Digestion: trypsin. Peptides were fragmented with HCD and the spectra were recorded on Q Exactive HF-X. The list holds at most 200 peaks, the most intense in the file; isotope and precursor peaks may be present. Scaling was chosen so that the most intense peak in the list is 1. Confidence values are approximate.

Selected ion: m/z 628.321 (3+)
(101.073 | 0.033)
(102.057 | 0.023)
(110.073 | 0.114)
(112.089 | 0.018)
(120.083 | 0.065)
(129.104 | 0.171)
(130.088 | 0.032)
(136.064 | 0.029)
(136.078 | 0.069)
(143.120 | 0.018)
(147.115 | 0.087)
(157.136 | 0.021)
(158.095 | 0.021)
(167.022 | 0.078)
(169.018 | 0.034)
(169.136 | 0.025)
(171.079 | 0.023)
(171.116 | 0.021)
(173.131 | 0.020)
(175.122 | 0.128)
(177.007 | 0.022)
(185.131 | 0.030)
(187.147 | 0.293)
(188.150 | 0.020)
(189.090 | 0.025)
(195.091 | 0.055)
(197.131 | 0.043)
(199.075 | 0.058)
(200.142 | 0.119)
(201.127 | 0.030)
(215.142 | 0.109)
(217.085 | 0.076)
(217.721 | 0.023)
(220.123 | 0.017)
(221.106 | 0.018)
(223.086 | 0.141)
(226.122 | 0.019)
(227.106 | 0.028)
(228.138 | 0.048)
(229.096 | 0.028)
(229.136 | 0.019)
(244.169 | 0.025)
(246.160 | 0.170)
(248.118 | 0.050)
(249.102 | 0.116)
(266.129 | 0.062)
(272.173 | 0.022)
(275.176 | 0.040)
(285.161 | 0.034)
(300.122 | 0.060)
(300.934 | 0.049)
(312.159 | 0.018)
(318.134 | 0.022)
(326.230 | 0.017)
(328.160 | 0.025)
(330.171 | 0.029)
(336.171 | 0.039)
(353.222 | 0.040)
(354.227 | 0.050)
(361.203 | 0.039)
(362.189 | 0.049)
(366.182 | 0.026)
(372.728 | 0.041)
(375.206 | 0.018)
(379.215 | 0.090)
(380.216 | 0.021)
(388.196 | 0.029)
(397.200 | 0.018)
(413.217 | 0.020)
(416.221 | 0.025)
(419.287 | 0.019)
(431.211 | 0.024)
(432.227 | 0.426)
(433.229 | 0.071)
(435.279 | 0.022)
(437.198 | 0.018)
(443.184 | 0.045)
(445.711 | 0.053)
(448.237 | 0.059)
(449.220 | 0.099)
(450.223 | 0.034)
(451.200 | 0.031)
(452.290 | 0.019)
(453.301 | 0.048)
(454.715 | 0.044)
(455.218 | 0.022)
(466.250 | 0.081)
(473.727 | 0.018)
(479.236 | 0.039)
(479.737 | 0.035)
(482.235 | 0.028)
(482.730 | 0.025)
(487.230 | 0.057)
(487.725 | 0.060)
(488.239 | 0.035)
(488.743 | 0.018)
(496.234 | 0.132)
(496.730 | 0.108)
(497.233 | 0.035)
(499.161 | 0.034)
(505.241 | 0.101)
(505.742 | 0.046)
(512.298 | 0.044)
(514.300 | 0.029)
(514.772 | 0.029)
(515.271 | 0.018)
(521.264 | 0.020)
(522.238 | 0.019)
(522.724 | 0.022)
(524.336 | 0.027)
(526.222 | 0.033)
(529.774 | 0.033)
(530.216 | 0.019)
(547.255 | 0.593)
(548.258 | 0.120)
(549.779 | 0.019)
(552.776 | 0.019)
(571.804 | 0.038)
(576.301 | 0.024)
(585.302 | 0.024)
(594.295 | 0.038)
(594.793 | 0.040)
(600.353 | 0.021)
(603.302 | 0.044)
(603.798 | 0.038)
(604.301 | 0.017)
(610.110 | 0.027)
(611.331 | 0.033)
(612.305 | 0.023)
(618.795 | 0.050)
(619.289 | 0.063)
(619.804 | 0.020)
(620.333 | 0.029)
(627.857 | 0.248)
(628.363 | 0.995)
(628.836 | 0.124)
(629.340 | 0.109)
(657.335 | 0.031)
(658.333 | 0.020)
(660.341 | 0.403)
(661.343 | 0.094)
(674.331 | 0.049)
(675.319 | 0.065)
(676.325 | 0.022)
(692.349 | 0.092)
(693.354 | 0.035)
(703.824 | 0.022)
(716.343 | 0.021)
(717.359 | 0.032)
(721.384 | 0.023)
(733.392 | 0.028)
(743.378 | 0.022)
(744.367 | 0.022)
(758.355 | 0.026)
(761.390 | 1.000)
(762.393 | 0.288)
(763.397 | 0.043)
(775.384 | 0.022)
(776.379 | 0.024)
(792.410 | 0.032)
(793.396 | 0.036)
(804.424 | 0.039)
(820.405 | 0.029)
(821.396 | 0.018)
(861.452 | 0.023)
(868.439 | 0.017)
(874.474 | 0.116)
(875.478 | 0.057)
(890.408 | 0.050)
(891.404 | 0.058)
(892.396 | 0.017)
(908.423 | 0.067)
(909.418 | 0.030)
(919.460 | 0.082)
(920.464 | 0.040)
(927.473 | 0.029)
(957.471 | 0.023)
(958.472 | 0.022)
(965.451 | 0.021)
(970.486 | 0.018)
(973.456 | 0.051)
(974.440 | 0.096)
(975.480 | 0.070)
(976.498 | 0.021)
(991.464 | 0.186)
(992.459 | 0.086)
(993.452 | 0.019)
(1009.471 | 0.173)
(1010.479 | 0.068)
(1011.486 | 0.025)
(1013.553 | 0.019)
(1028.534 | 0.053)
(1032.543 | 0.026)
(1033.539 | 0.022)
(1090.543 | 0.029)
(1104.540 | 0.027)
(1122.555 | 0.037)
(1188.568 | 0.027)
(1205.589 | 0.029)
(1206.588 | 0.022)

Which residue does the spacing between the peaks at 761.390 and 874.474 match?
The gap comes to 113.084. The residue that fits is leucine or isoleucine (L/I), residue mass 113.084.

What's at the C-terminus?
R (arginine).

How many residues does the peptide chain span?
17 residues in total.

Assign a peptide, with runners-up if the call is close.
1. QHISPETDTITIDGEAR (confidence 99%)

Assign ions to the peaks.
101.07 a(1) | 102.06 E immonium | 110.07 H immonium | 112.09 R-NH3 immonium | 158.10 y(1)-NH3 | 173.13 internal IS-CO | 175.12 y(1) | 187.15 internal TI-CO | 188.15 internal TI-CO isotope | 189.09 internal TD-CO | 197.13 internal TI-H2O | 199.08 internal TD-H2O | 201.13 internal IS | 215.14 internal TI | 217.09 internal TD | 227.11 internal PE | 229.14 y(2)-NH3 | 246.16 y(2) | 248.12 b(2)-H2O | 249.10 b(2)-NH3 | 266.13 b(2) | 300.12 internal TDT-H2O | 312.16 internal DTI-H2O | 318.13 internal TDT | 330.17 internal DTI | 361.20 b(3)-H2O | 362.19 b(3)-NH3 | 375.21 y(3) | 379.22 b(3) | 380.22 b(3) isotope | 388.20 b(7)-H2O 2+ | 397.20 b(7) 2+ | 432.23 y(4) | 433.23 y(4) isotope | 443.18 internal PETD | 445.71 b(8)-H2O 2+ | 448.24 b(4)-H2O | 449.22 b(4)-NH3 | 450.22 b(4)-NH3 isotope | 454.72 b(8) 2+ | 455.22 b(8) 2+ isotope | 466.25 b(4) | 496.23 b(9)-H2O 2+ | 496.73 b(9)-NH3 2+ | 497.23 b(9)-NH3 2+ isotope | 505.24 b(9) 2+ | 505.74 b(9) 2+ isotope | 547.26 y(5) | 548.26 y(5) isotope | 552.78 b(10)-H2O 2+ | 603.30 b(11)-H2O 2+ | 603.80 b(11)-H2O 2+ isotope | 604.30 b(11)-H2O 2+ 2nd isotope | 612.31 b(11) 2+ | 660.34 y(6) | 661.34 y(6) isotope | 674.33 b(6)-H2O | 675.32 b(6)-NH3 | 676.33 b(6)-NH3 isotope | 692.35 b(6) | 693.35 b(6) isotope | 717.36 b(13)-H2O 2+ | 743.38 y(7)-H2O | 744.37 y(7)-NH3 | 761.39 y(7) | 762.39 y(7) isotope | 763.40 y(7) 2nd isotope | 775.38 b(7)-H2O | 793.40 b(7) | 874.47 y(8) | 875.48 y(8) isotope | 890.41 b(8)-H2O | 891.40 b(8)-NH3 | 908.42 b(8) | 991.46 b(9)-H2O | 992.46 b(9)-H2O isotope | 1009.47 b(9) | 1010.48 b(9) isotope | 1011.49 b(9) 2nd isotope | 1104.54 b(10)-H2O | 1122.56 b(10) | 1205.59 b(11)-H2O | 1206.59 b(11)-H2O isotope

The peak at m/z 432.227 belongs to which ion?
Ion: y(4). m/z: 432.227. Corresponds to the last 4 residues (GEAR), charge 1+.

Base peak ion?
Peak m/z 761.390 -> y(7): the last 7 residues (TIDGEAR), charge 1+.

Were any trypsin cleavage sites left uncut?
No.

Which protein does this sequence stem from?
Pseudouridine synthase (BTBSAS_80008, A0A1D2L4C4, Brochothrix thermosphacta), residues 39 to 55.